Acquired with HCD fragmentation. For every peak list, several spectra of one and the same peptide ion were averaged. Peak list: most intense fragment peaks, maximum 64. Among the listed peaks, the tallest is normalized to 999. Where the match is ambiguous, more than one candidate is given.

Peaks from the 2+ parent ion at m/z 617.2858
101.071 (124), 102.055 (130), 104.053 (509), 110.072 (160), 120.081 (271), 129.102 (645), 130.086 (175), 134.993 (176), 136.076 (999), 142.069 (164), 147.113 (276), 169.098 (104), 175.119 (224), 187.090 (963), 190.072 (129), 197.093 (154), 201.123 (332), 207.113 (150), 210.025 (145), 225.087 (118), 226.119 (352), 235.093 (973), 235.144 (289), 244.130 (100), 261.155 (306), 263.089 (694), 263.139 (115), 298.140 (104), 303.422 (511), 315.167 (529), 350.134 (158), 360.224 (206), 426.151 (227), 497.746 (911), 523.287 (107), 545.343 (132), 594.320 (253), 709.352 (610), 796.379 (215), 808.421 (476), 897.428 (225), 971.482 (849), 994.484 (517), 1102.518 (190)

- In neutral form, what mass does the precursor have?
  1232.557 Da, the result of (m/z minus 1.00728) times 2.

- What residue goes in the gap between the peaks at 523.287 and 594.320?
  Measured gap 71.033 versus residue mass 71.037: a match to alanine (A).

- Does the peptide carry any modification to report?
  The answer is no.

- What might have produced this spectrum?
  {"MMYVDAYVNK": "99%"}

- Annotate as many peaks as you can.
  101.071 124 none
102.055 130 none
104.053 509 M immonium
110.072 160 none
120.081 271 none
129.102 645 y1-H2O
130.086 175 y1-NH3
134.993 176 none
136.076 999 Y immonium
142.069 164 none
147.113 276 y1
169.098 104 none
175.119 224 none
187.090 963 none
190.072 129 none
197.093 154 none
201.123 332 none
207.113 150 none
210.025 145 none
225.087 118 none
226.119 352 none
235.093 973 a2
235.144 289 int(YV-CO)
244.130 100 y2-NH3
261.155 306 y2
263.089 694 b2
263.139 115 int(YV)
298.140 104 none
303.422 511 none
315.167 529 none
350.134 158 int(DAY)
360.224 206 y3
426.151 227 b3
497.746 911 none
523.287 107 y4
545.343 132 none
594.320 253 y5
709.352 610 y6
796.379 215 none
808.421 476 y7
897.428 225 none
971.482 849 y8
994.484 517 none
1102.518 190 y9

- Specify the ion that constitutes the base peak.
  m/z 136.076 is identified as Y immonium, representing the immonium ion of tyrosine.

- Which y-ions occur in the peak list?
  y1, y2, y3, y4, y5, y6, y7, y8 and y9.

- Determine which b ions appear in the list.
  b2 and b3.

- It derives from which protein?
  Hydroxamate siderophore receptor FhuE (fhuE, P16869), residues 339 to 348.